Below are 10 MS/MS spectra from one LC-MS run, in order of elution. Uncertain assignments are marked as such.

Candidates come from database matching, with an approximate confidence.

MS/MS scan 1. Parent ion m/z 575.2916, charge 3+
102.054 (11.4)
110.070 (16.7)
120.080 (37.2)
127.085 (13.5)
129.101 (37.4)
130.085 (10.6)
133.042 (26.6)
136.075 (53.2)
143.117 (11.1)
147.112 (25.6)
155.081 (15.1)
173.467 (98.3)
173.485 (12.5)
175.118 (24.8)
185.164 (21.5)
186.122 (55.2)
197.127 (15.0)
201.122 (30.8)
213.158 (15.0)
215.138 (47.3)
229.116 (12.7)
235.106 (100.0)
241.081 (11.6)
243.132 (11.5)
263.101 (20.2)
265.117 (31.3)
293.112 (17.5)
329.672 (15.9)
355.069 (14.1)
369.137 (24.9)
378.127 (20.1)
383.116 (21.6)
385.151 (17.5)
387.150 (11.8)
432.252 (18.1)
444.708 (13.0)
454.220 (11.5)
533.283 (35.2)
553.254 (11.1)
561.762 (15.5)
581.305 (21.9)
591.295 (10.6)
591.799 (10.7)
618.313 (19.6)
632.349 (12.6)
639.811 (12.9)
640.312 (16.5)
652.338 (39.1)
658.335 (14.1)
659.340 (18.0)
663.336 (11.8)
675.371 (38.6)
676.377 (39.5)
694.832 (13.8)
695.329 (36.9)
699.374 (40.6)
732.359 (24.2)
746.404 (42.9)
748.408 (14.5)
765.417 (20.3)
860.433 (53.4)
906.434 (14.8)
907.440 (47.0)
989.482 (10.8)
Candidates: unidentified

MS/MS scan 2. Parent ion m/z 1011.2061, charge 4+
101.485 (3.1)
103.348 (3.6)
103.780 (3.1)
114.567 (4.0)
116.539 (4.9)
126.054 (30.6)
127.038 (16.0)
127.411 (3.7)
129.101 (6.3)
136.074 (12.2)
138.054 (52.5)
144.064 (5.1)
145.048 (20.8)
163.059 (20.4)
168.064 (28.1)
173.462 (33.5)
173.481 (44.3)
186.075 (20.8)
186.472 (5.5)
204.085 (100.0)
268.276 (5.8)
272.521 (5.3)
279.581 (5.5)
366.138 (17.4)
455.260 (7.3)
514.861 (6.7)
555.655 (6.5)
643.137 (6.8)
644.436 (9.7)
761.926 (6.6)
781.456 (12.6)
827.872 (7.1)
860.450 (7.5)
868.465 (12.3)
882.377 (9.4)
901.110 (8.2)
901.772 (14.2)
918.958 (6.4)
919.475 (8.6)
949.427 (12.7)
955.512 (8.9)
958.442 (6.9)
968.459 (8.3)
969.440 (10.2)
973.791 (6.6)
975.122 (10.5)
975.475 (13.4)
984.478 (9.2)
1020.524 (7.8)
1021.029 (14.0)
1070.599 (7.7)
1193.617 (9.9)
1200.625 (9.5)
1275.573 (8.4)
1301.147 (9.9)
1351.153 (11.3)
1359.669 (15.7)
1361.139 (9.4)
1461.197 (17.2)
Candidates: not identified

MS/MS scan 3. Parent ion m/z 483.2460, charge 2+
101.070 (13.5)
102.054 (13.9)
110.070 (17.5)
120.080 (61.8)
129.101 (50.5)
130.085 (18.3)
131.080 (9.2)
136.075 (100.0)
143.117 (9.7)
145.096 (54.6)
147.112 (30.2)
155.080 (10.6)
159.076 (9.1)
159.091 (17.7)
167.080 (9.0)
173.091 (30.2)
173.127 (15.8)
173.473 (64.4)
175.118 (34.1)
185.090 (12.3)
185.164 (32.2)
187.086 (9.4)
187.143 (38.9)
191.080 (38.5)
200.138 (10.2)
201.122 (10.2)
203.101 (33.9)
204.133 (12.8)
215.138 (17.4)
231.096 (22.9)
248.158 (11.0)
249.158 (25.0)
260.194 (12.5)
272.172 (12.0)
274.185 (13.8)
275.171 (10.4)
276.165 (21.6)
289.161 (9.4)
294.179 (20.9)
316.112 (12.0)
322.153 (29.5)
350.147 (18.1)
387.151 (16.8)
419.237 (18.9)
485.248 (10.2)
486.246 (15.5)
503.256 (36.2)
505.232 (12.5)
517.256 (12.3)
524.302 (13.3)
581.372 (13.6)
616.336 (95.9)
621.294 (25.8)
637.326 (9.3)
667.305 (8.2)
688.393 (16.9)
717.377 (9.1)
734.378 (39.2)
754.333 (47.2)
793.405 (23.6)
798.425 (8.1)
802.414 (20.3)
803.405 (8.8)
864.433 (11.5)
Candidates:
1. YWIQAER, 60%
Peak assignments: {"immonium Q": 101.070, "immonium E": 102.054, "immonium Y": 136.075, "immonium W": 159.091, "y1+": 175.118, "a2+": 322.153, "b2+": 350.147, "y4+": 503.256, "y5+": 616.336, "y6+": 802.414}

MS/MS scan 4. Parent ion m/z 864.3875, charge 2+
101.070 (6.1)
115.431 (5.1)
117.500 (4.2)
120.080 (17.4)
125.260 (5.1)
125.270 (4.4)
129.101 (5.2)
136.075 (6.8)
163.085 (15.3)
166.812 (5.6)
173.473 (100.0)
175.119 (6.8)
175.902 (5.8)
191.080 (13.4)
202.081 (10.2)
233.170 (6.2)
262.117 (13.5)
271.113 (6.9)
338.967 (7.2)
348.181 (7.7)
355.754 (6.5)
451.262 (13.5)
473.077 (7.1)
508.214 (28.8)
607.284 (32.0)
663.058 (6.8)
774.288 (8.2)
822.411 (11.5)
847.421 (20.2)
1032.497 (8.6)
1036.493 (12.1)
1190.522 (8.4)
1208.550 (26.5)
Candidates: no peptide assigned

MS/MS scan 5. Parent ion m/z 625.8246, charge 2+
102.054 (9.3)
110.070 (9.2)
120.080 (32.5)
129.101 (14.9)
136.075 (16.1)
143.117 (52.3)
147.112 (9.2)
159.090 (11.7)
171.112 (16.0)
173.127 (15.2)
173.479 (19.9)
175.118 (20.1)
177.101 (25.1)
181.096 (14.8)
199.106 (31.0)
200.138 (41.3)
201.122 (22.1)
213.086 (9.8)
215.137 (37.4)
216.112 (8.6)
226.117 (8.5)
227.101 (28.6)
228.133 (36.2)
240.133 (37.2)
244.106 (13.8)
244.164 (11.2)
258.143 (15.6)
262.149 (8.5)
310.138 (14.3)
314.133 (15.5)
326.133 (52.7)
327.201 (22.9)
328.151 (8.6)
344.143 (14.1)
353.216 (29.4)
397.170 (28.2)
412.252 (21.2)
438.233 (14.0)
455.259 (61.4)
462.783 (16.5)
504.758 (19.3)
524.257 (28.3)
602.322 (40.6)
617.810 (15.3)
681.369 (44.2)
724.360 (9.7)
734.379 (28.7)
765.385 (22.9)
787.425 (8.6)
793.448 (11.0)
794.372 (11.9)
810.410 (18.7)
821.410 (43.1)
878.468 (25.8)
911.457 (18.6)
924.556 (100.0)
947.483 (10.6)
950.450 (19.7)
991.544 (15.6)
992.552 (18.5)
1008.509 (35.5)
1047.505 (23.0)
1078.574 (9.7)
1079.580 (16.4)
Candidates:
1. EIPTEPVYFR, 90%
PTMs: none
Calculated mass: 1249.6343 Da
Mass error: +0.3 ppm
Peak assignments: {"a1+": 102.054, "immonium F": 120.080, "immonium Y": 136.075, "y1+": 175.118, "a2+": 215.137, "y8++": 504.758, "y5+": 681.369, "y6+": 810.410, "y7+": 911.457, "y8+": 1008.509}

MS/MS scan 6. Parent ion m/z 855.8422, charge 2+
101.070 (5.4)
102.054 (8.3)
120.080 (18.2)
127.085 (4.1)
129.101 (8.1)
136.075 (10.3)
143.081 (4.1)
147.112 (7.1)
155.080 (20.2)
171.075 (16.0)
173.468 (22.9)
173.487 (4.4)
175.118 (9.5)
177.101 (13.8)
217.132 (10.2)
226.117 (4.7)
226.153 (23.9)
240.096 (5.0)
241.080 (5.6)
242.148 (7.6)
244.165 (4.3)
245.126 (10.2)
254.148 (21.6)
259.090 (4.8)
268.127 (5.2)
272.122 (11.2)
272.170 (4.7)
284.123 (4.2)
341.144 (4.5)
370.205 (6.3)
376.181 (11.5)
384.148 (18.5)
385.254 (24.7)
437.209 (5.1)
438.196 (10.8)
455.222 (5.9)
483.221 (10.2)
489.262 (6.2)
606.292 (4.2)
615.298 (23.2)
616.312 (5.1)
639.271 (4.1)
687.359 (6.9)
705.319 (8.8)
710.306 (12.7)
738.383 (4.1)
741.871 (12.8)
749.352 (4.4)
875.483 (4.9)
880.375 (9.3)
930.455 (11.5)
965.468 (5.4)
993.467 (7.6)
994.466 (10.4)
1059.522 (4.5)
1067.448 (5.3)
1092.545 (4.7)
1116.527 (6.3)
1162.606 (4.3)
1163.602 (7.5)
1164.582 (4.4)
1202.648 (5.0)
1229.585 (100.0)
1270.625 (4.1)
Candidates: unassigned

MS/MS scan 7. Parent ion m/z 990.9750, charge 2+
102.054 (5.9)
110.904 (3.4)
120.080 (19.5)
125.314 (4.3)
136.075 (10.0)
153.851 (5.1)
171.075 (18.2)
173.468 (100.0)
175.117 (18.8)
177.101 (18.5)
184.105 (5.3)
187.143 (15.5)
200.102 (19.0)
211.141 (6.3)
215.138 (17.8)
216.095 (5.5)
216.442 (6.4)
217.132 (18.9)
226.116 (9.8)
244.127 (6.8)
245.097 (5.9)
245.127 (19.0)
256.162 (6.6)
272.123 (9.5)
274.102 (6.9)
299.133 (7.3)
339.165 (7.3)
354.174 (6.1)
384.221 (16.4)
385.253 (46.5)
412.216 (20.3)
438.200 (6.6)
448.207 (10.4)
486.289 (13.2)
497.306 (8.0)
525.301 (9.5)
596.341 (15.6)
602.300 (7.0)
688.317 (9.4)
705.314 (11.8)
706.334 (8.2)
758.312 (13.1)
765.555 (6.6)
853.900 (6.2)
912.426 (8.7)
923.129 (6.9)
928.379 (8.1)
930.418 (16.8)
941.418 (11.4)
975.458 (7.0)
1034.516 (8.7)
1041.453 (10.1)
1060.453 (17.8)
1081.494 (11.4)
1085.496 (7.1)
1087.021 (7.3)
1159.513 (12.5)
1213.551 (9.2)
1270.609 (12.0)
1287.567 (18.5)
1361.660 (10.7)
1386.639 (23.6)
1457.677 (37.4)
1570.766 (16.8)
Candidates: no peptide assigned

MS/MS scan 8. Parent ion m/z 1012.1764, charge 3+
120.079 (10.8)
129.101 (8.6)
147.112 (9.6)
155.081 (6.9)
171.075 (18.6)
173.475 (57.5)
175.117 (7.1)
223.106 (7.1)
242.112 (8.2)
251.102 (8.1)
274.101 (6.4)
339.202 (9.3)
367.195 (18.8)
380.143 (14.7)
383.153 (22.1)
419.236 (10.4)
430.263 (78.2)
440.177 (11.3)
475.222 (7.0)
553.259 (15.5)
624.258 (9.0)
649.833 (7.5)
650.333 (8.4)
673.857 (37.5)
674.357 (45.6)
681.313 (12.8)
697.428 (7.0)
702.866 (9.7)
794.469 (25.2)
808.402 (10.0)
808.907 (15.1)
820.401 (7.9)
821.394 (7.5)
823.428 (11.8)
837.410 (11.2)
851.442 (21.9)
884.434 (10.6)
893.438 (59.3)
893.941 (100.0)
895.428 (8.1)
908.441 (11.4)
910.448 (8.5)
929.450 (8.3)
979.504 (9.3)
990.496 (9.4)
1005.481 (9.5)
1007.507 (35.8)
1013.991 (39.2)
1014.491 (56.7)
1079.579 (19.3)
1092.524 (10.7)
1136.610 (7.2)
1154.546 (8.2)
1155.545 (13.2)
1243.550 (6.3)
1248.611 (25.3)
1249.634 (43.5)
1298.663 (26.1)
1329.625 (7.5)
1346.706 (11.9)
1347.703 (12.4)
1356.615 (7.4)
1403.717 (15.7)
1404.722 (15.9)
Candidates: unassigned

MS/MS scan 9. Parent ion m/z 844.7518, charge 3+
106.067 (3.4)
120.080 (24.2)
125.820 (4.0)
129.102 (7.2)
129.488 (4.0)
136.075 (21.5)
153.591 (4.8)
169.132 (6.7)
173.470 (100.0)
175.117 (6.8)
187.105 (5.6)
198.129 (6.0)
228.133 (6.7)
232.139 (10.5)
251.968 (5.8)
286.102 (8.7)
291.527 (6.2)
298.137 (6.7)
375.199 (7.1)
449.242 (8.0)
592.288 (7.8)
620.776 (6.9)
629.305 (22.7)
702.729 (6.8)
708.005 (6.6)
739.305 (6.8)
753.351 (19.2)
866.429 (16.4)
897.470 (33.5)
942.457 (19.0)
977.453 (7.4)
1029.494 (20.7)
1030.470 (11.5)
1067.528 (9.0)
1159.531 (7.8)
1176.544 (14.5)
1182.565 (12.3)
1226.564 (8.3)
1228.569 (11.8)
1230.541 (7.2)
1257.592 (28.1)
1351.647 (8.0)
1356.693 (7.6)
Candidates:
1. IGLAHYATDVTDVFYLNTYNNK, 90%
PTMs: none
Calculated mass: 2531.2333 Da
Mass error: +0.1 ppm
Peak assignments: {"immonium F": 120.080, "y1-H2O+": 129.102, "immonium Y": 136.075, "y3+": 375.199, "b12++": 629.305, "y6+": 753.351, "y7+": 866.429, "b9+": 942.457, "y8+": 1029.494, "y9-NH3+": 1159.531, "y9+": 1176.544, "b12+": 1257.592, "b13+": 1356.693}

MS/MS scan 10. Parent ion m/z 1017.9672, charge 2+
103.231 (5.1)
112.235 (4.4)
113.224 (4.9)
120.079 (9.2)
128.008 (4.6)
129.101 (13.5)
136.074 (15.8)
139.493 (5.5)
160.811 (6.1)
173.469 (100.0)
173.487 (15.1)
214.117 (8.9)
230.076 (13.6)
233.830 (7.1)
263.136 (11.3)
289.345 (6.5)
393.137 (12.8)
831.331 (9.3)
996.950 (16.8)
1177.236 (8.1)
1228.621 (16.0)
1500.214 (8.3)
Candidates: none found

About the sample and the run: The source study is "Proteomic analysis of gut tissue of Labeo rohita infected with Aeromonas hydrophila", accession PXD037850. Species of origin: Labeo rohita. Conditions of this sample: material: intestine tissue; treatment: vehicle (PBS injection); time: 48 hours post infection. The proteins were cleaved with trypsin. Fragmentation by HCD; spectra measured on Orbitrap Fusion.